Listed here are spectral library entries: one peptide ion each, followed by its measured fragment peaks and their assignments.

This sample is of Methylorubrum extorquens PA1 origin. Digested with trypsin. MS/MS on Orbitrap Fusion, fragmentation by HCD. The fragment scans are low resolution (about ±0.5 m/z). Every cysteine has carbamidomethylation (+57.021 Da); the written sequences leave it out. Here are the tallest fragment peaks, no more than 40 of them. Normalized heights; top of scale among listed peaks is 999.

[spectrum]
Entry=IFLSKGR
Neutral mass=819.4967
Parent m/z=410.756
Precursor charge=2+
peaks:
120.14; 619 imm F
129.12; 335
130.23; 110
136.16; 92
141.24; 51
157.12; 84 y1-H2O
169.08; 100
175.15; 263 y1
200.20; 51
219.15; 91
233.14; 928 a2
234.19; 100
261.10; 328 b2
268.97; 41
271.59; 47
280.61; 195 y5²⁺
281.23; 56
286.19; 77
289.18; 51
302.15; 75
319.11; 133
343.29; 54 y3-NH3
343.97; 115
354.37; 205 y6²⁺
380.82; 44
382.25; 56
393.15; 72
394.45; 48
444.19; 51
451.55; 47
461.26; 636 b4
462.17; 165 b4 M+1
542.37; 52 y5-H2O
543.42; 65 y5-NH3
560.38; 999 y5
561.44; 238 y5 M+1
620.31; 50
707.44; 339 y6
708.42; 117 y6 M+1
748.37; 56
Conf.: good

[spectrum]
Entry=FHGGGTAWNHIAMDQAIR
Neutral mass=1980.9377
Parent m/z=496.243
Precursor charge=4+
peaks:
110.16; 158 imm H
157.37; 232
159.11; 343 imm W
175.06; 655 y1
268.17; 179
284.39; 188
285.13; 832 b2
288.23; 557 y2
333.26; 162
359.18; 999 y3
360.27; 252 y3 M+1
410.74; 300
470.35; 384
471.25; 222
478.19; 160
487.27; 640 y4
515.91; 246
519.52; 381
529.12; 180
533.55; 615 b10²⁺
539.28; 238 b6-H2O
551.72; 219
557.48; 190
558.67; 192
568.40; 157
576.04; 393
585.32; 335
590.15; 306 b11²⁺
602.56; 310
603.57; 158
610.31; 268 b7-H2O
611.61; 176
622.24; 233
625.48; 787 b12²⁺
626.23; 163
681.91; 210 b13-H2O²⁺
723.08; 162
748.90; 201
757.27; 233
965.53; 246
Conf.: firm

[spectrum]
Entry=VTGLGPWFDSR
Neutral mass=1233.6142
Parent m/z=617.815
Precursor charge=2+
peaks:
120.18; 145 imm F
128.20; 258
129.23; 296
138.07; 450
155.05; 165
157.17; 130 y1-H2O
159.09; 111 imm W
173.18; 341 a2
175.12; 102 y1
183.12; 131 b2-H2O
201.06; 385 b2
202.04; 169
219.06; 202
228.24; 135
240.02; 542 b3-H2O
258.14; 228 b3
262.06; 405 y2
343.16; 223 a4
361.21; 164
377.04; 139 y3
404.27; 445 y6²⁺
432.73; 250 y7²⁺
509.58; 112
524.31; 162 y4
542.35; 105
545.29; 192
554.39; 106
561.91; 103
585.76; 123
683.63; 109
774.67; 139
807.46; 568 y6
808.45; 174 y6 M+1
834.27; 145
864.50; 999 y7
865.61; 127 y7 M+1
903.64; 158
1016.62; 231 y9-H2O
1034.65; 480 y9
1035.66; 102 y9 M+1
Conf.: firm